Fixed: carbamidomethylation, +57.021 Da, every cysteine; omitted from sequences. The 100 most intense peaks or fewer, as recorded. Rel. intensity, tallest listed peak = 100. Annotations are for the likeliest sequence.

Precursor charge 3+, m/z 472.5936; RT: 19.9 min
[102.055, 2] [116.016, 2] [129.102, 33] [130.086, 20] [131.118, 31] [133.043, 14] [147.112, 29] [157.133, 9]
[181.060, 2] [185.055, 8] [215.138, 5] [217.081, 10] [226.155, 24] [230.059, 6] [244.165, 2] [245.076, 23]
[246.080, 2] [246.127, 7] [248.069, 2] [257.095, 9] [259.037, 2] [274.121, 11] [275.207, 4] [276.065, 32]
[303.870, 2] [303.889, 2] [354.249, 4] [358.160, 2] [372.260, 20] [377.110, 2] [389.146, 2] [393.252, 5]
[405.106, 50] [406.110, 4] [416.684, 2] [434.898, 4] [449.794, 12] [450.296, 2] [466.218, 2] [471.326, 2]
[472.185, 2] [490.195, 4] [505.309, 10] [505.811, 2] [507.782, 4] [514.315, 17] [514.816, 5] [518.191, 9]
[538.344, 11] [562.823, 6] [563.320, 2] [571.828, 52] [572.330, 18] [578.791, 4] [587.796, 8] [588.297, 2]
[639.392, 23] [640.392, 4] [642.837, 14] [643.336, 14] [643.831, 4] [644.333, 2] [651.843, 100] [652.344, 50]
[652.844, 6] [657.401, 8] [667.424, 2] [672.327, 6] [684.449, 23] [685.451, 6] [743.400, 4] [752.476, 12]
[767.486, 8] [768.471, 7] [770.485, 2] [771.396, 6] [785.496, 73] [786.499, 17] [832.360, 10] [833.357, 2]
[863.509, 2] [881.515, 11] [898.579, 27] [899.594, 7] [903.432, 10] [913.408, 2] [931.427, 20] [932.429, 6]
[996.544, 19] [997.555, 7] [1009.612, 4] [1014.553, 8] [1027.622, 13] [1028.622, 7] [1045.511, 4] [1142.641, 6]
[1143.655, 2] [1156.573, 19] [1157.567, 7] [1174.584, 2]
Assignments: 102.055: immonium E | 129.102: y1-H2O+ | 130.086: y1-NH3+ | 133.043: immonium C(cam) | 147.112: y1+ | 215.138: int. IT | 217.081: int. DE-CO | 226.155: int. PK | 245.076: int. DE | 246.080: int. DE M+1 | 246.127: a2+ | 248.069: int. CD-CO | 274.121: b2+ | 275.207: y2+ | 276.065: int. CD | 354.249: y3-H2O+ | 358.160: int. DEI | 372.260: y3+ | 389.146: b3+ | 393.252: y7++ | 405.106: int. CDE | 406.110: int. CDE M+1 | 434.898: y11+++ | 449.794: y8++ | 450.296: y8++ M+1 | 490.195: a4+ | 505.309: y9-H2O++ | 505.811: y9-H2O++ M+1 | 514.315: y9++ | 514.816: y9++ M+1 | 518.191: b4+ | 562.823: y10-H2O++ | 563.320: y10-H2O++ M+1 | 571.828: y10++ | 572.330: y10++ M+1 | 642.837: y11-H2O++ | 643.336: y11-H2O++ M+1 | 651.843: y11++ | 652.344: y11++ M+1 | 652.844: y11++ M+2 | 667.424: y6-NH3+ | 684.449: y6+ | 685.451: y6+ M+1 | 767.486: y7-H2O+ | 768.471: y7-NH3+ | 785.496: y7+ | 786.499: y7+ M+1 | 898.579: y8+ | 1009.612: y9-H2O+ | 1027.622: y9+ | 1028.622: y9+ M+1 | 1142.641: y10+
Leading candidate: ICDEITGRVPKK (high)
Formula: C60H106N18O19S; From protein: Glycerol-3-phosphate dehydrogenase 1-like protein (GPD1L, Q8N335); Residues: 103-114; Species: Homo sapiens; Neutral mass: 1414.759 Da; Order not shown by the fragments: G7-V9

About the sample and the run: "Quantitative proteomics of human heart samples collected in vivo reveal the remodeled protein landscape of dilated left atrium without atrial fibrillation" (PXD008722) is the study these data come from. Origin (species): Homo sapiens. Experimental condition: material: right atrium biopsy; clinical group: mitral valve regurgitation; fraction: 2. Protease: trypsin. Tandem mass spectra were obtained on Q Exactive by means of HCD fragmentation.